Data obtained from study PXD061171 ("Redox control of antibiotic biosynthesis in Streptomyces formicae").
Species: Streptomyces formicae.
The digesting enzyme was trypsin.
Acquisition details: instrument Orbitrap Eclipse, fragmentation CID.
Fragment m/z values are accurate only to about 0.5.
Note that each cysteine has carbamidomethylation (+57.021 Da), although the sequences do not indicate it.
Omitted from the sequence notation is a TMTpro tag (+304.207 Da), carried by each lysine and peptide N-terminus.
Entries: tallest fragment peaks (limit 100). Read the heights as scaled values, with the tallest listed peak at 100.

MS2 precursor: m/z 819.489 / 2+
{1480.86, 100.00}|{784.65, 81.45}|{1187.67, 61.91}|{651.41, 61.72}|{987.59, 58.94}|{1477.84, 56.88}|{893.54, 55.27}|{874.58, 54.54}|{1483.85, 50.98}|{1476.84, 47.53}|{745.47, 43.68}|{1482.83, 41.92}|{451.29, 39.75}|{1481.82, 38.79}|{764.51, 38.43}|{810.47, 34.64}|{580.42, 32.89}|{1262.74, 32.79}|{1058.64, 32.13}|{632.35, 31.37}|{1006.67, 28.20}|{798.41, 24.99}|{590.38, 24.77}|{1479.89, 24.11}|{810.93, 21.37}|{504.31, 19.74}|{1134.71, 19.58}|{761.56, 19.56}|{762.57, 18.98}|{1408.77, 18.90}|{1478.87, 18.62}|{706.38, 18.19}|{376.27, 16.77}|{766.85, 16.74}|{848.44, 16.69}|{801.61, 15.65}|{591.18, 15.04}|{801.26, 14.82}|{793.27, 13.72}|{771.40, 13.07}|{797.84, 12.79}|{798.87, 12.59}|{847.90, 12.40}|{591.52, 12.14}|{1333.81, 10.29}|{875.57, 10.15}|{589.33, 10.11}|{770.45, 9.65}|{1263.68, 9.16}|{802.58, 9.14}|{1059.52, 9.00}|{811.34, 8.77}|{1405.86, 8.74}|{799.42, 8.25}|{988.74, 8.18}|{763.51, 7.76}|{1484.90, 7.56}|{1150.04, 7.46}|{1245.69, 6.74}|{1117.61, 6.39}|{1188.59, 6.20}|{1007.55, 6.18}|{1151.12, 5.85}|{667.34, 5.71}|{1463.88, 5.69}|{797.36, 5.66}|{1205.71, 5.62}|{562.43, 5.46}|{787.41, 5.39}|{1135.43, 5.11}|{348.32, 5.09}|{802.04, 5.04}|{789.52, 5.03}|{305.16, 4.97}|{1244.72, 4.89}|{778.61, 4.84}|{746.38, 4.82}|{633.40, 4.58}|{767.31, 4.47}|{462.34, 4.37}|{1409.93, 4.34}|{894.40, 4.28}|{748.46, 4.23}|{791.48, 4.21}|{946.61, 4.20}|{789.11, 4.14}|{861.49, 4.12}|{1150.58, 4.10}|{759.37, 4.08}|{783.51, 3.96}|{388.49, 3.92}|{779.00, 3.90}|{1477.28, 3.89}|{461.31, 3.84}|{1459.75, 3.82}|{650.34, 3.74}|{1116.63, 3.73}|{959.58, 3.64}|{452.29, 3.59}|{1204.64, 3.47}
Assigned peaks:
451.29  y1 +K
580.42  y2 +E
651.41  y3 +A
764.51  y4 +I
893.54  y5 +E
1006.67  y6 +I
1134.71  y7 +Q
1262.74  y8 +Q
376.27  b1 +A
504.31  b2 +Q
632.35  b3 +Q
745.47  b4 +I
874.58  b5 +E
987.59  b6 +I
1058.64  b7 +A
1187.67  b8 +E
562.43  y2-H2O
1116.63  y7-H2O
1117.61  y7-NH3
1244.72  y8-H2O
1245.69  y8-NH3
348.32  a1
959.58  a6
810.47  prec-H2O++
452.29  y1 iso1
746.38  b4 iso1
894.40  y5 iso1
988.74  b6 iso1
1007.55  y6 iso1
1059.52  b7 iso1
1188.59  b8 iso1
1263.68  y8 iso1
Interpretation: AQQIEIAEK (99%)
Modified residues: only the fixed ones
Theoretical neutral mass: 1636.9645 Da
Explained intensity: 43%
Neutral mass: 1636.963 Da